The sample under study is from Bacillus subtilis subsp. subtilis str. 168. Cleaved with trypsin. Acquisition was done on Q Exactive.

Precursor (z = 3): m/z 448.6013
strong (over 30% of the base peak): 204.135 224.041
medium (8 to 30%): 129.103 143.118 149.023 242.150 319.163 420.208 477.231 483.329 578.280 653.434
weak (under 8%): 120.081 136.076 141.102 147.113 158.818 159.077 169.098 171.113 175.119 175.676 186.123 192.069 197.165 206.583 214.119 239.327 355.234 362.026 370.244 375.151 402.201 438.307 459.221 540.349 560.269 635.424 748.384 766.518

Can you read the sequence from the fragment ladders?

The neutral mass of the precursor (m/z 448.6013, 3+) is 1342.782 Da.

Series: y; read from: C-terminus; start: water plus a proton (19.018):
y1 147.113: +128.095 = K
y2 204.135: +57.022 = G
y3 319.163: +115.028 = a gap consistent with D
y4 420.208: +101.045 = T
y5 477.231: +57.023 = G
y6 578.280: +101.049 = T
y8 748.384: +170.104 = a gap (could be A + V, or G + L/I, in either order)
The whole peptide (MH+) lies 595.41 above the last y ion, matching residues left unassigned

Take a proton (1.007) as the start and read the b series from the N-terminus:
b(n) 370.244: +369.237 = residues left unassigned
b(n) 483.329: +113.085 = L/I
b(n) 653.434: +170.105 = a gap (could be A + V, or G + L/I, in either order)
b(n) 766.518: +113.084 = L/I

From b 483.329, y 748.384 and the neutral mass: 113.08 = L/I
From b 653.434, y 748.384 and the neutral mass: 57.02 = G

Together the steps give [369.237 Da]LLGLTGT[115.028 Da]GK, with each open stretch written as its mass. L is written for L/I.

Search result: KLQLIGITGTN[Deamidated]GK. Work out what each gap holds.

369.237 = KLQ (calculated 369.238)
115.028 = N[Deamidated] (calculated 115.027)
Whole peptide: calculated 1342.782 Da, measured 1342.782.

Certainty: secure
Identified fragments:
204.135,y2
578.280,y6
143.118,int. IG-28
319.163,y3
129.103,y1-18
483.329,b4
653.434,b6
477.231,y5
242.150,int. LQ
420.208,y4
186.123,y2-18
766.518,b7
159.077,int. TG
370.244,b3
459.221,y5-18
560.269,y6-18
147.113,y1
748.384,y8
402.201,y4-18
171.113,int. IG
355.234,int. LQL
375.151,int. TGTN[Deamidated]
635.424,b6-18